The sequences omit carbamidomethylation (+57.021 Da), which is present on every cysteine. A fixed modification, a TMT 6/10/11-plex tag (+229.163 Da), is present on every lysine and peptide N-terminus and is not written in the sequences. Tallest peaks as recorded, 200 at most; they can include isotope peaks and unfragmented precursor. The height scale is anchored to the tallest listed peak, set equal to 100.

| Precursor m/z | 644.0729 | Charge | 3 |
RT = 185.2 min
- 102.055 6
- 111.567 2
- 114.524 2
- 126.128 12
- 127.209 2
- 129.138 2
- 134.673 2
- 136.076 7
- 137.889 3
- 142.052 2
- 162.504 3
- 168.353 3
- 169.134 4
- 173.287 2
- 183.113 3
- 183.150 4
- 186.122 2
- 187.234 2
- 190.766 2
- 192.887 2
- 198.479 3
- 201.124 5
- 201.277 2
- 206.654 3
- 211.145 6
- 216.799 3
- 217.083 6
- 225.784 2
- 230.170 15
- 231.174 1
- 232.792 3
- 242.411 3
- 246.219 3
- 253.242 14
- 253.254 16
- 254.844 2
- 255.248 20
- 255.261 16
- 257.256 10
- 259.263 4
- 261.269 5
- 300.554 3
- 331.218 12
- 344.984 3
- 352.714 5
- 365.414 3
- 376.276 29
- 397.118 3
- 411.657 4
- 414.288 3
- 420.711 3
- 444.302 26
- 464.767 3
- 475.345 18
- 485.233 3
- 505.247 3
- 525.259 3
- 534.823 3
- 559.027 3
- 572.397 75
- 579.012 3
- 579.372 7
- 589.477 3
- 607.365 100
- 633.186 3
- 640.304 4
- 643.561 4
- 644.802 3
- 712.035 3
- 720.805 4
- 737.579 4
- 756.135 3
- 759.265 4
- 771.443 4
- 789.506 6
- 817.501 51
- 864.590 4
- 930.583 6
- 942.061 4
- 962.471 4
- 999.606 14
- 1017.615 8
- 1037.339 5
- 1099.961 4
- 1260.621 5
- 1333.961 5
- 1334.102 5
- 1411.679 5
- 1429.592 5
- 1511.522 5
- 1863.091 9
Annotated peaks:
376.28 → y1 +K
475.35 → y2 +V
572.40 → y3 +P
331.22 → b1 +T
444.30 → b2 +L
607.37 → b3 +Y
817.50 → b5 +PL
930.58 → b6 +L
1017.62 → b7 +S
999.61 → b7-H2O
579.37 → a3
789.51 → a5
183.11 → LS-H2O internal
183.15 → PL-CO internal
201.12 → LS internal
211.15 → PL internal
217.08 → SE internal
102.06 → Imm-E
136.08 → Imm-Y
230.17 → intact tag
126.13 → reporter ion
129.14 → reporter ion
231.17 → intact tag 13C
Candidates, best first: {"TLYPLLSEVIPVK": "99%"}
Modified residues: only the fixed ones | Theoretical neutral mass: 1929.1956 Da | Precursor mass error: +0.6 ppm | Intensity explained: 59% | Backbone bonds with an ion: 9 of 12 | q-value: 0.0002 | Precursor neutral mass: 1929.197 Da | Order not fixed by the main ion series: P4-L5, E8-I10

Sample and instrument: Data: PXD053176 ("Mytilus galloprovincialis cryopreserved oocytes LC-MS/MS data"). Sample source (organism): Mytilus galloprovincialis. Conditions of this sample: material: oocytes; multiplexed conditions: seawater control, DMSO 1.5 M, ethylene glycol 1.5 M, each cryoprotectant with flash freezing or monitored slow freezing; fraction: 7. Digestion was done with trypsin. Measurements were performed with LTQ Orbitrap Elite as the instrument.